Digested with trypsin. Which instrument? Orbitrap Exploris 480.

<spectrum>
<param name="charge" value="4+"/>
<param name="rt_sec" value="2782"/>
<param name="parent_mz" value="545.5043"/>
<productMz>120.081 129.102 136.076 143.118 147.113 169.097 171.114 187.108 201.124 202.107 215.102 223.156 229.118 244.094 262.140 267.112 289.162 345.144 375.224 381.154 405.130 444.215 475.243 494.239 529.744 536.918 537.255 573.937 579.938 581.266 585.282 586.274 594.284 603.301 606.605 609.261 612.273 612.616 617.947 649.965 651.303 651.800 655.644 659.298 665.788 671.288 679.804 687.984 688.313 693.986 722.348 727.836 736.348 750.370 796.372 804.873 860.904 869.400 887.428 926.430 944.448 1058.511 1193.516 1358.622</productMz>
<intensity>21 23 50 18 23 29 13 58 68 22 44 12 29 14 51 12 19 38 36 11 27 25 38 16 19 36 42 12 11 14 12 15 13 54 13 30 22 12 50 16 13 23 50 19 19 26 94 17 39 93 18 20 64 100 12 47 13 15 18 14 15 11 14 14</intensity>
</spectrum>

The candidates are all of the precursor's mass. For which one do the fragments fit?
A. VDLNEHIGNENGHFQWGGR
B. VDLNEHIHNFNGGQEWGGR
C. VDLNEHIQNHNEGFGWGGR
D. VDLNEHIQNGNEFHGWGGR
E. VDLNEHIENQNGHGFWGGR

The answer is A. Counting the matched b and y ions gives 23 for A, 15 for B, 16 for C, 15 for D and 16 for E.

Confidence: 0.99
Ion assignments:
| m/z | ion |
|---|---|
| 750.370 | y6 |
| 679.804 | y12(2+) |
| 693.986 | y18(3+) |
| 201.124 | internal DL-CO |
| 736.348 | y13(2+) |
| 187.108 | a2 |
| 603.301 | y5 |
| 617.947 | y16(3+) |
| 655.644 | y17(3+) |
| 804.873 | y14(2+) |
| 215.102 | b2 |
| 537.255 | y14(3+) isotope |
| 475.243 | y4 |
| 536.918 | y14(3+) |
| 229.118 | internal DL |
| 671.288 | y12-NH3(2+) |
| 444.215 | y7(2+) |
| 120.081 | Imm-F |
| 727.836 | y13-NH3(2+) |
| 529.744 | y9(2+) |
| 289.162 | y3 |
| 143.118 | internal IG-CO |
| 887.428 | y7 |
| 649.965 | b17(3+) |
| 494.239 | internal LNEH |
| 586.274 | y5-NH3 |
| 869.400 | y15(2+) |
| 944.448 | y8 |
| 244.094 | internal NE |
| 926.430 | y16(2+) |
| 1358.622 | y12 |
| 171.114 | internal IG |
| 651.303 | y11(2+) |
| 267.112 | internal EH |
| 796.372 | y14-NH3(2+) |
| 1058.511 | y9 |
| 381.154 | internal NEH |
| 579.938 | y15(3+) |